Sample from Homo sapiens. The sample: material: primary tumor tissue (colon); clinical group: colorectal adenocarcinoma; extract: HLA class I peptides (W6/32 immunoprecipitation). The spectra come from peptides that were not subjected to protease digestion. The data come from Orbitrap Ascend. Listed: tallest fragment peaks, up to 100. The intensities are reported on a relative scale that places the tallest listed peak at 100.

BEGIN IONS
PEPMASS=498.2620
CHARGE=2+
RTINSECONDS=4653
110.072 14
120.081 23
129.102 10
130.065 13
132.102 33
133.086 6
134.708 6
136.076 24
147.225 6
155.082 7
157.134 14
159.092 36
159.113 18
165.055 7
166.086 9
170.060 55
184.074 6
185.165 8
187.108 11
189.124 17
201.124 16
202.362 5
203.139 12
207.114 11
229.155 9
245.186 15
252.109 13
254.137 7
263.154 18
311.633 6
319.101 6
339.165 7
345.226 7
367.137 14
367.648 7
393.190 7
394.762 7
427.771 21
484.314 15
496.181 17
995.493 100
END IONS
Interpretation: NHDEAIALL
Certainty: 0.98
Could also be: none
Precursor mass error: +1.1 ppm
Intensity explained: 17%
Protein match: Dynamin-binding protein (DNMBP, Q6XZF7)
Species: Homo sapiens
Neutral mass: 994.509 Da
Peak assignments:
imm. H 110.07
y1 132.10
y2 245.19
b2 252.11
b3 367.14
b4 496.18